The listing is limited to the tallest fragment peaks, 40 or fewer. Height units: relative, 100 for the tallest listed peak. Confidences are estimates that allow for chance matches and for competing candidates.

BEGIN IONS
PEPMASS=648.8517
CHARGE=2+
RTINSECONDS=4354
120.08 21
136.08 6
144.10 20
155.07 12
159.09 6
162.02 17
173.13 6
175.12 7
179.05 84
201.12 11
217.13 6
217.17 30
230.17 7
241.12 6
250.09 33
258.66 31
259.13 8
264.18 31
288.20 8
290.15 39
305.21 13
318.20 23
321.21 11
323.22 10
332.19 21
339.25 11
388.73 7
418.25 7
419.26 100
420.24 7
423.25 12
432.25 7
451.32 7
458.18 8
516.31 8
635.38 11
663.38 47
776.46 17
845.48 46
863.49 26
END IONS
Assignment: [+304.2071]-NPFLSLAAC[+57.0215]
Estimated confidence: 0.99
Modified residues: a TMTpro tag on the N-terminus and carbamidomethylation on C9
Observed mass: 1295.689 Da
Order not fixed by the main ion series: L6-A7
Peak annotations: 120.08 [immonium F], 173.13 [int LS-CO], 179.05 [y1], 201.12 [int LS], 250.09 [y2], 305.21 [whole tag], 419.26 [b1], 516.31 [b2], 635.38 [a3], 663.38 [b3], 776.46 [b4], 845.48 [b5-H2O], 863.49 [b5]

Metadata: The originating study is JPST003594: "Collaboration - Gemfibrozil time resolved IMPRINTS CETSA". The specimen is from Homo sapiens. The sample: strain: PC3; fraction: 18. Proteins were subjected to digestion with trypsin. MS instrument: Q Exactive | fragmentation: HCD.